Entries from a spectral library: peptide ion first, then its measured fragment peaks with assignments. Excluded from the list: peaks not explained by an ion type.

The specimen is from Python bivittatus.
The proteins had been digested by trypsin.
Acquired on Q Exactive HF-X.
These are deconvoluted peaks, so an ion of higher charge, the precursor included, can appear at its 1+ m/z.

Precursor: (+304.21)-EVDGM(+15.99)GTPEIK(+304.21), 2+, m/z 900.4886
305.214	48	intact tag
434.257	40	b1
451.320	96	y1
533.325	18	b2
564.404	24	y2
648.352	54	b3
790.499	100	y4
946.480	28	b7-CH4SO
948.568	17	y6
1010.478	19	b7
1088.627	24	y8-CH4SO
Confidence in the match: very high, 99%

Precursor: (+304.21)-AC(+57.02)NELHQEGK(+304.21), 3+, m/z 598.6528
110.072	100	imm. H
251.150	7	internal-LH
266.125	11	internal-HQ
305.214	12	intact tag
376.252	15	b1
451.320	15	y1
508.342	39	y2
536.283	12	b2
619.374	8	y3-H2O
637.384	45	y3
650.326	21	b3
747.432	15	y4-H2O
748.417	17	y4-NH3
751.373	17	a4
765.443	33	y4
779.368	91	b4
864.457	14	a5
892.453	65	b5
902.502	35	y5
1001.516	10	a6
1029.511	24	b6
1157.569	14	b7
1286.613	6	b8
1793.947	23	parent
Confidence in the match: very high, 99%